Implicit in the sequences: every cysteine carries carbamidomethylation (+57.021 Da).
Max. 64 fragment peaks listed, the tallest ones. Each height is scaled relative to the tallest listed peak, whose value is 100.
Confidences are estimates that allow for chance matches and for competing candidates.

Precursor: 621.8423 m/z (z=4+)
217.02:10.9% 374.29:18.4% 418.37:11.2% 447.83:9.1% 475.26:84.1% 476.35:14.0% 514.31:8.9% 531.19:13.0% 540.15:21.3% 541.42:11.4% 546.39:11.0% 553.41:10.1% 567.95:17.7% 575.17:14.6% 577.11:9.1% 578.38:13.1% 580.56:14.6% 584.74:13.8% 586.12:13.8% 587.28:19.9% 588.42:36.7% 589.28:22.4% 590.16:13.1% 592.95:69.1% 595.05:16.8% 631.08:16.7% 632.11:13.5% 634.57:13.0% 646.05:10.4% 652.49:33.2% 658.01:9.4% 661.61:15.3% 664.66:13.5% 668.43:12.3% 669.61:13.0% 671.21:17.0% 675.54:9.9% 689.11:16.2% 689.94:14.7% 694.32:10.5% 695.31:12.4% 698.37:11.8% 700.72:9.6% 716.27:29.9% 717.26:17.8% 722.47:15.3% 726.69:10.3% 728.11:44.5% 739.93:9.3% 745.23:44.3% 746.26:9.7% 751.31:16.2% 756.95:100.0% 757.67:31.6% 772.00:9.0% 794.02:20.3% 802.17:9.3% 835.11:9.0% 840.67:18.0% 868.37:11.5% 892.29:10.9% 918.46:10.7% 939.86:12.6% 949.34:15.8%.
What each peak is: 756.95 y21^3; 475.26 y5; 745.23 y14^2; 588.42 y6; 652.49 y18^3; 716.27 y7; 374.29 y4; 717.26 y7 iso1; 631.08 y12^2; 949.34 b17^2; 580.56 y11^2; 476.35 y5 iso1; 531.19 b5; 668.43 b6; 868.37 b8; 217.02 b2; 918.46 y9
Top candidate: DTSNLHTVKIDTKITTQITAGAR
Match probability: 99%
Other possibilities: none
Modifications: none
Mass error: +2.3 ppm
Explained intensity: 40%
Precursor neutral mass: 2483.340 Da
Order not fixed by the main ion series: D1-T2, S3-L5, T7-V8, I10-D11, K13-I14, A20-R23

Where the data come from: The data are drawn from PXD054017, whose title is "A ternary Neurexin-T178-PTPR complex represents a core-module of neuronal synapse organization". Species listed for the study: Mus musculus and Rattus norvegicus. Sample details: material: brain membrane fraction; treatment: affinity purification with anti-NRX1-3; method: Orbitrap Elite, CID top10. Proteins were subjected to digestion with trypsin. The fragmentation method was CID. Low-resolution MS/MS; allow 0.5 m/z on fragment masses.